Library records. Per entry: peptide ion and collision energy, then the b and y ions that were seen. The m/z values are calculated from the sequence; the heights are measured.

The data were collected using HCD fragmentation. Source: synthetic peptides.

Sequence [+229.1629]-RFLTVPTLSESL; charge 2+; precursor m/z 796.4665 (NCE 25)
132.102 3 y1
219.134 18 y2
348.177 3 y3
386.271 2 b1
435.209 5 y4
472.300 2 b6++
522.824 7 b7++
548.293 2 y5
579.366 24 b8++
622.882 24 b9++
646.424 3 b3
687.403 100 b10++
730.919 82 b11++
746.393 40 y7
845.461 3 y8
846.540 45 b5
1044.640 4 b7
1157.724 10 b8
1244.756 5 b9
1373.799 5 b10

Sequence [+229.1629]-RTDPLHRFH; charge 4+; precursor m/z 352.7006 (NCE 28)
156.077 19 y1
193.639 1 b1++
230.127 2 y3++
244.163 2 b2++
298.656 5 y4++
301.677 100 b3++
303.145 3 y2
350.203 9 b4++
369.219 6 b7+++
403.725 12 y6++
406.745 8 b5++
418.242 2 b8+++
459.246 12 y3
475.274 2 b6++
596.305 17 y4
602.346 2 b3
709.389 5 y5

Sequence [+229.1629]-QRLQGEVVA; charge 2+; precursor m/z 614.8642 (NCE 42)
189.123 9 y2
358.229 3 b1
378.240 3 b4++
406.751 4 b5++
471.272 100 b6++
514.330 3 b2
520.806 22 b7++
570.340 6 b8++
627.414 2 b3
812.494 3 b5
871.500 1 y8
941.537 31 b6
1040.605 6 b7

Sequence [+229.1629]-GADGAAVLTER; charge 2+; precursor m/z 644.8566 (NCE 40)
175.119 17 y1
287.192 19 b1
358.229 16 b2
405.209 4 y3
473.256 100 b3
518.293 5 y4
530.277 9 b4
601.314 26 b5
617.362 3 y5
672.351 66 b6
688.399 4 y6
759.436 2 y7
771.420 33 b7
816.457 74 y8
884.504 9 b8
931.484 9 y9
985.552 2 b9
1002.521 3 y10

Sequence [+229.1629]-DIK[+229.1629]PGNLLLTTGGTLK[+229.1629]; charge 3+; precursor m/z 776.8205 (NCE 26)
376.276 21 y1
408.273 14 b3++
489.360 14 y2
542.332 7 b6++
590.407 7 y3
598.874 36 b7++
647.429 21 y4
655.416 86 b8++
704.450 50 y5
711.958 100 b9++
762.482 71 b10++
805.498 36 y6
813.006 36 b11++
841.516 21 b12++
870.027 14 b13++
906.546 43 y7
920.551 14 b14++
977.093 7 b15++
1019.630 21 y8

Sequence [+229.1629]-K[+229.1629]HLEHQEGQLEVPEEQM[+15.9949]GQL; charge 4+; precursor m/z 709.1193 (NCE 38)
132.102 6 y1
260.160 5 y2
294.218 2 b1++
317.182 3 y3
362.747 4 b2++
368.562 3 b5+++
411.249 16 b6+++
419.289 5 b3++
454.263 26 b7+++
464.217 3 y4
473.270 32 b8+++
483.810 17 b4++
515.956 100 b9+++
552.340 31 b5++
553.651 25 b10+++
587.428 5 b1
592.276 1 y5
596.665 35 b11+++
616.369 22 b6++
629.688 4 b12+++
680.891 18 b7++
709.401 22 b8++
724.487 3 b2
773.431 47 b9++
829.973 15 b10++
837.571 2 b3
894.494 47 b11++
944.028 15 b12++
947.414 4 y8
966.614 5 b4
1103.673 2 b5

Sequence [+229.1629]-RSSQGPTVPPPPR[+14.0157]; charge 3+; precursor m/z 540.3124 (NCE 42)
189.135 15 y1
192.124 3 y3++
193.639 1 b1++
237.155 1 b2++
240.650 32 y4++
280.671 3 b3++
286.187 6 y2
289.176 28 y5++
344.701 6 b4++
373.211 18 b5++
383.240 33 y3
386.271 2 b1
421.738 22 b6++
472.262 61 b7++
480.293 68 y4
521.796 55 b8++
570.322 5 b9++
577.346 100 y5
618.849 1 b10++
676.414 6 y6
688.394 4 b4
745.415 11 b5
777.462 4 y7
842.468 1 b6
874.515 2 y8
931.536 2 y9
943.516 12 b7
1042.584 3 b8

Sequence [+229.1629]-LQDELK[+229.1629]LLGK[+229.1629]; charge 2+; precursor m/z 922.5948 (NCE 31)
343.254 49 b1
376.276 86 y1
433.297 70 y2
471.313 15 b2
546.381 37 y3
565.407 28 y6++
586.340 100 b3
593.366 20 b6++
629.929 90 y7++
649.908 23 b7++
659.465 34 y4
687.442 26 y8++
706.450 31 b8++
715.382 26 b4
751.471 35 y9++
828.466 31 b5
1016.723 19 y5
1185.724 34 b6
1258.850 66 y7
1298.808 31 b7
1373.877 20 y8
1411.892 39 b8
1501.935 32 y9

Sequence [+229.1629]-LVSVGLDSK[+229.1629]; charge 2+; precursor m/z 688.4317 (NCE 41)
343.254 100 b1
376.276 19 y1
442.323 51 b2
463.308 89 y2
529.355 59 b3
578.335 21 y3
628.423 13 b4
685.445 25 b5
691.419 9 y4
748.440 39 y5
798.529 8 b6
847.509 16 y6
913.556 24 b7
934.541 31 y7
1000.588 2 b8
1033.609 17 y8

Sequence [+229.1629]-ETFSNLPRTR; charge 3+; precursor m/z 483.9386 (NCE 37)
175.119 100 y1
265.164 6 y4++
276.167 6 y2
359.213 23 b1
422.243 8 y7++
432.268 6 y3
460.260 42 b2
495.778 9 y8++
529.320 24 y4
546.301 28 y9++
607.329 38 b3
638.348 24 b9++
694.361 43 b4
808.404 74 b5
843.480 12 y7

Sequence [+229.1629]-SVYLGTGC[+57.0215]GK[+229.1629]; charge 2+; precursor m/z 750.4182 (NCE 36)
317.202 69 b1
376.276 20 y1
416.271 72 b2
433.297 26 y2
579.334 95 b3
593.328 17 y3
650.349 40 y4
692.418 52 b4
749.440 25 b5
751.397 32 y5
808.418 100 y6
850.487 17 b6
907.509 9 b7
921.503 48 y7
1067.539 12 b8
1084.566 59 y8
1124.561 4 b9
1183.634 23 y9

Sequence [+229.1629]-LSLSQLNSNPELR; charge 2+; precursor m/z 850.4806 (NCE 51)
175.119 100 y1
288.203 59 y2
343.254 81 b1
417.246 2 y3
430.286 99 b2
514.298 16 y4
543.370 43 b3
628.341 3 y5
630.402 37 b4
715.373 3 y6
758.461 29 b5
829.416 2 y7
871.545 5 b6
942.500 1 y8
985.588 2 b7

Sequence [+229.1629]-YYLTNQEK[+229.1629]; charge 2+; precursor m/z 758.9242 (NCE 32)
376.276 75 y1
393.234 100 b1
505.318 25 y2
556.297 75 b2
633.377 25 y3
669.381 62 b3
747.420 50 y4
770.429 38 b4
848.468 88 y5
884.472 25 b5
961.552 62 y6
1012.530 25 b6
1124.615 75 y7
1141.573 38 b7

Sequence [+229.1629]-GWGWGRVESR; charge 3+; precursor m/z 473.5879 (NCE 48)
175.119 59 y1
262.151 100 y2
287.192 55 b1
352.196 2 y6++
391.194 19 y3
465.251 7 b6++
473.271 31 b2
473.746 4 y8++
490.262 21 y4
514.785 1 b7++
530.292 47 b3
566.786 1 y9++
716.372 5 b4
773.393 5 b5